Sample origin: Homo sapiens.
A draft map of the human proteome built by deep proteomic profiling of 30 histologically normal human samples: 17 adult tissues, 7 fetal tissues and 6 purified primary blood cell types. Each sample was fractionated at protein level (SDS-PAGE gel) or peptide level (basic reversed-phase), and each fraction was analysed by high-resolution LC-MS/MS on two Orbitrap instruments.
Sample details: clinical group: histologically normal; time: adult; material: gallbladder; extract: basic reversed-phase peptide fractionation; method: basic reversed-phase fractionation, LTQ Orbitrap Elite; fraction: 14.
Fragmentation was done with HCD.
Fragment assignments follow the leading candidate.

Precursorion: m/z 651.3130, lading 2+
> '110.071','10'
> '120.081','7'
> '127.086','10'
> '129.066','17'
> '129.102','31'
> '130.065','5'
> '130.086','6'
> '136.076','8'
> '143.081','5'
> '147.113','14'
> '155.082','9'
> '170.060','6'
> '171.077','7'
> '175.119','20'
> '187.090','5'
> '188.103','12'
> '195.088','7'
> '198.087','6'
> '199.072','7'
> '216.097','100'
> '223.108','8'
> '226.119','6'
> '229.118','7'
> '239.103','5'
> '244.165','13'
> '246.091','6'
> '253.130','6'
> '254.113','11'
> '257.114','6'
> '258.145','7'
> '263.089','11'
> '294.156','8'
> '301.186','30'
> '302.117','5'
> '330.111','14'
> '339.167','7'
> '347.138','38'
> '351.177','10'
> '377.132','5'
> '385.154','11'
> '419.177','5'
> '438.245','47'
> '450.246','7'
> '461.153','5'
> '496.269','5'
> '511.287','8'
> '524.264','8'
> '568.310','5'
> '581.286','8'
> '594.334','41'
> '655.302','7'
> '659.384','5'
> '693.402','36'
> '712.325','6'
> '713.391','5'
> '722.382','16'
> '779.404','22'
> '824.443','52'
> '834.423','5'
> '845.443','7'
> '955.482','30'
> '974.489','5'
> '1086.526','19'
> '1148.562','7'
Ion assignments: 147.113 = y1, 244.165 = y2, 301.186 = y3, 438.245 = y4, 594.334 = y6, 693.402 = y7, 824.443 = y8, 955.482 = y9, 1086.526 = y10, 216.097 = b2, 347.138 = b3, 129.102 = y1-H2O, 130.086 = y1-NH3, 198.087 = b2-H2O, 199.072 = b2-NH3, 330.111 = b3-NH3, 461.153 = b4-NH3, 188.103 = a2, 127.086 = internal GP-CO, 155.082 = internal GP, 195.088 = internal HG, 246.091 = internal NM, 263.089 = internal MM, 294.156 = internal GVH, 351.177 = internal GVHG, 377.132 = internal NMM, 419.177 = internal MMVG, 110.071 = imm. H
Best hit: TNMMMVGVHGPK 0.99
Share of listed intensity explained: 67%
Protein match: Filamin-C (FLNC, Q14315)
Position in protein: 2665-2676
Precursor neutral mass: 1300.611 Da